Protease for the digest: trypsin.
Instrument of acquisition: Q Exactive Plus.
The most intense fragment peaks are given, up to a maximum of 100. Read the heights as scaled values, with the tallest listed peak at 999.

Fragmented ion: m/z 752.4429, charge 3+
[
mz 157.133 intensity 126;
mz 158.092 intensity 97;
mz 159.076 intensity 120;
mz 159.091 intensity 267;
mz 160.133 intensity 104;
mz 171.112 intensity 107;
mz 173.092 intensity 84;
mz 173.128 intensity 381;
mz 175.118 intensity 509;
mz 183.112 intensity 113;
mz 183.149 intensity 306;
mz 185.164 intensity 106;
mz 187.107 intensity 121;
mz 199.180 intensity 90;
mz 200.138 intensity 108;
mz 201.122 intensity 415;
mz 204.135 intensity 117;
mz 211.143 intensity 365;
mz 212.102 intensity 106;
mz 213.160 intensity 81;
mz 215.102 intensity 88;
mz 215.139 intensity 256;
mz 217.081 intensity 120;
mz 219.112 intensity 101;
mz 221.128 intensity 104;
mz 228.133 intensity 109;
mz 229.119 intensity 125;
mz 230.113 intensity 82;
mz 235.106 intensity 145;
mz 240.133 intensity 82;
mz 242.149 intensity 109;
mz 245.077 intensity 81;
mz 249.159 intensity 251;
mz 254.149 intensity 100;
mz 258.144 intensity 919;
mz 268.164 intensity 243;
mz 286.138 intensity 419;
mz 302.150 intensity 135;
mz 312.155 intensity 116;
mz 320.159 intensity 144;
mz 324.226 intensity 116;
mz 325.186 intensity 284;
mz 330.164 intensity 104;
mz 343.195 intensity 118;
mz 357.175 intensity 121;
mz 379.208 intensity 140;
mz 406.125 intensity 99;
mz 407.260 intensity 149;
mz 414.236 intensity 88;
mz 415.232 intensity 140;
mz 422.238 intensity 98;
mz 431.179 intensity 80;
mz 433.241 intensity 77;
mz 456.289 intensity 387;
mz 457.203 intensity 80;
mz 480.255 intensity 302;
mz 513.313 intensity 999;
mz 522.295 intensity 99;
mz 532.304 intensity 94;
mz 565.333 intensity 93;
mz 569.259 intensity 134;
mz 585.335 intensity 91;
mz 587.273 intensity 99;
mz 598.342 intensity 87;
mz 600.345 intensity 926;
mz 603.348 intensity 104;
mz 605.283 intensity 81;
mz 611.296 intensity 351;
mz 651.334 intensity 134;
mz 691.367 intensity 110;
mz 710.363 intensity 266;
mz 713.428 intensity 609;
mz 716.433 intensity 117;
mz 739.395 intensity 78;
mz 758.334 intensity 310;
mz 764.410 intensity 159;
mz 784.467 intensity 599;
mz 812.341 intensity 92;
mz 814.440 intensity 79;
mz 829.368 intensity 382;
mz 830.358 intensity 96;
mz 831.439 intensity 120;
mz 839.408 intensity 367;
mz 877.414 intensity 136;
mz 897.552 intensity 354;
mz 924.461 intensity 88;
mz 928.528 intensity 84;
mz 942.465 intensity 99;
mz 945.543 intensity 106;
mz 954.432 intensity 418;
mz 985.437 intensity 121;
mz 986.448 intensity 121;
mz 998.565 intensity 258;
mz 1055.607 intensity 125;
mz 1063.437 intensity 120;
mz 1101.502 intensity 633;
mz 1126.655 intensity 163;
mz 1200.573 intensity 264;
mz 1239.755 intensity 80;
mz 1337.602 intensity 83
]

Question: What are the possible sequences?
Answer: FATLVALGATAIASALALSGPLAR, 99%

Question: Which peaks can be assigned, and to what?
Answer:
ion	m/z
y1-NH3+	158.09
y1+	175.12
GAT-H2O internal	212.10
b2+	219.11
GAT internal	230.11
LSG-H2O internal	240.13
ALG internal	242.15
LSG internal	258.14
GPL internal	268.16
b3-H2O+	302.15
b3+	320.16
LGAT internal	343.20
b4-H2O+	415.23
b4+	433.24
y4+	456.29
y5+	513.31
b6-H2O+	585.34
y6+	600.35
b6+	603.35
y7+	713.43
b7+	716.43
y8+	784.47
y9+	897.55
b10+	945.54
b11-H2O+	998.57
y11+	1055.61
y12+	1126.66

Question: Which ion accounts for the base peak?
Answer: Identity of m/z 513.313: y5+ - the last 5 residues (GPLAR), charge 1+.

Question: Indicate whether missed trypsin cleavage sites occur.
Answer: No site was missed.

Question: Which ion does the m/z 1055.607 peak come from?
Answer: m/z 1055.607 = y11+; the last 11 residues (SALALSGPLAR), charge 1+.